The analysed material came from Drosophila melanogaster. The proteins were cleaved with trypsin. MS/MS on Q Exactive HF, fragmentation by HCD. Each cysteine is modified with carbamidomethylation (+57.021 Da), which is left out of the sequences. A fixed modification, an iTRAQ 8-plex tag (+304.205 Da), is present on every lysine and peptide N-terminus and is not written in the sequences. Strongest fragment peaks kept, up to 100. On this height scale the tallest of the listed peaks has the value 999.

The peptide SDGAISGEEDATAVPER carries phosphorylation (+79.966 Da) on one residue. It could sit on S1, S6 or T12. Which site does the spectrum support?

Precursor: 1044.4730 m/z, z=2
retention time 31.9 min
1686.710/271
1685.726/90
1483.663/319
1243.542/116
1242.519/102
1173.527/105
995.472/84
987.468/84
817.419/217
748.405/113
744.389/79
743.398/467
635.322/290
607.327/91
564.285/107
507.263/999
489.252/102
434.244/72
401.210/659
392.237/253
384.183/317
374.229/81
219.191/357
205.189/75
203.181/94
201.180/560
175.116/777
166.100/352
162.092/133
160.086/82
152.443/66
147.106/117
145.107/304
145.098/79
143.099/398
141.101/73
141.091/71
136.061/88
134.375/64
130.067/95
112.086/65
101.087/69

Fits S6, not S1: b1 at 392.237, b2 at 507.263 and b4 at 635.322. On the basis of y7 at 743.398, y9 at 987.468 and y11 at 1173.527, the site that fits is S6, not T12. The modification is assigned to S6: SDGAIS(ph)GEEDATAVPER.

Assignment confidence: firm
Ions assigned: 112.086 [R-NH3 immonium], 175.116 [y1], 384.183 [y3-NH3], 392.237 [b1], 401.210 [y3], 489.252 [b2-H2O], 507.263 [b2], 564.285 [b3], 607.327 [a4], 635.322 [b4], 743.398 [y7], 748.405 [b5], 817.419 [b6-H3PO4], 987.468 [y9], 995.472 [p-H3PO4(2+)], 1173.527 [y11], 1483.663 [y15-H3PO4]